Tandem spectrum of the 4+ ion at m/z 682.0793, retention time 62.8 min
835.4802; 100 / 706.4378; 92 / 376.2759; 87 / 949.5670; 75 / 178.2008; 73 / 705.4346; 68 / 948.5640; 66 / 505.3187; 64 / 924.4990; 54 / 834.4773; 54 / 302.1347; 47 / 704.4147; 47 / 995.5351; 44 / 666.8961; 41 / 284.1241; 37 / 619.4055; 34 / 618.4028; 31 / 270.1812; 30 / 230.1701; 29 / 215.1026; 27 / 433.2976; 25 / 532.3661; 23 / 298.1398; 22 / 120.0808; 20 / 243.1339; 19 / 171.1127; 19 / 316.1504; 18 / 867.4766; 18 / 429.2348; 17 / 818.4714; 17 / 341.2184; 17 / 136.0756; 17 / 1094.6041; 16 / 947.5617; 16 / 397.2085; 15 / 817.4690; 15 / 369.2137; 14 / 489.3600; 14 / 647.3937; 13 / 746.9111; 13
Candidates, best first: {"C[+57.0215]NQIADELC[+57.0215]EC[+57.0215]PELLGSGFRK[+229.1629]": "60%"}
Explained peaks:
120.0808  imm(F)
230.1701  whole tag
376.2759  y1
666.8961  y10²⁺
746.9111  y11²⁺

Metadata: In terms of species, the sample is from Mus musculus. Digestion enzyme: trypsin. Fragmentation was carried out by HCD, with Orbitrap Fusion Lumos as the instrument.